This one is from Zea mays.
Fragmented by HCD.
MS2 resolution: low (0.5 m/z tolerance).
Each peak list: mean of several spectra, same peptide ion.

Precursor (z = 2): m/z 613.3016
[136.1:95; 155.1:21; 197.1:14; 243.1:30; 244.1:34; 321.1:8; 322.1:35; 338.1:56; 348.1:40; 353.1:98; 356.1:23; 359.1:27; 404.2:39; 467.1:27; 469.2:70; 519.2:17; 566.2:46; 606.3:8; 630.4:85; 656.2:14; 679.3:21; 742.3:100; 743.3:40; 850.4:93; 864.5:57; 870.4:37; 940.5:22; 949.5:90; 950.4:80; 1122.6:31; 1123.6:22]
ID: LGANQSADFFR - very likely
PTMs: none
Formula: C54H80N16O17
Order not fixed by the main ion series: L1-N4, S6-D8, F10-R11
Fragment assignments: 322.1: y2; 338.1: b4-H2O; 356.1: b4; 467.1: b5-NH3; 469.2: y3; 519.2: y9-H2O++; 566.2: y4-H2O; 742.3: y6; 743.3: y6 13C; 870.4: y7